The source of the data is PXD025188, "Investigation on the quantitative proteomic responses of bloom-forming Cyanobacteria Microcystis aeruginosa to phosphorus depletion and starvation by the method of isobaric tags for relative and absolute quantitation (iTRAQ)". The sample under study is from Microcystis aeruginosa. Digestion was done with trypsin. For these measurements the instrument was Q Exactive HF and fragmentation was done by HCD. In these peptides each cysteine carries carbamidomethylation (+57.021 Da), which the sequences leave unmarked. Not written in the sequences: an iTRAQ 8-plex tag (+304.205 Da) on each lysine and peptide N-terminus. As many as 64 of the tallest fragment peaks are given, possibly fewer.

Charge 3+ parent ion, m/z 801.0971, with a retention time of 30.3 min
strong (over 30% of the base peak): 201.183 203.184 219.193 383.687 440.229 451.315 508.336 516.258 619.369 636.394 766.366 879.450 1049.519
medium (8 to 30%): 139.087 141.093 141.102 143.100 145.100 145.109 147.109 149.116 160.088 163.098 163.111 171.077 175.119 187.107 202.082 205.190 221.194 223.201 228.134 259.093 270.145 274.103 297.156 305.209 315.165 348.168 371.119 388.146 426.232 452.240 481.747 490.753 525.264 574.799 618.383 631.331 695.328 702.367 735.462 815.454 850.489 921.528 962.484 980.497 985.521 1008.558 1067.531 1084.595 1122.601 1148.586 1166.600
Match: M[Oxidation]QDAITSVINSADVQGK
Match confidence: high
Modified residues: oxidation on M1
Chemical formula: C87[13C]14H173N27[15N]2O35S
Calculated monoisotopic mass: 2400.2780 Da
Mass error: -3.5 ppm
Share of listed intensity explained: 54%
Bonds covered: 15 of 16
Protein: Allophycocyanin beta subunit (apcB, B0JRU8)
Species: Microcystis aeruginosa
Observed mass: 2400.269 Da
Fragment assignments: int SV 187.107; int NS 202.082; int IN 228.134; int SAD 274.103; int INS-H2O 297.156; tag ion 305.209; int INS 315.165; int NSAD 388.146; y1 451.315; b1 452.240; y2 508.336; y3-H2O 618.383; y3-NH3 619.369; b3-CH4SO 631.331; y3 636.394; b3 695.328; b4-CH4SO 702.367; y4 735.462; b4 766.366; b5-CH4SO 815.454; y5 850.489; b5 879.450; y6 921.528; b6-H2O 962.484; b6 980.497; y7 1008.558; b7-H2O 1049.519; b7 1067.531; y8 1122.601; b8-H2O 1148.586; b8 1166.600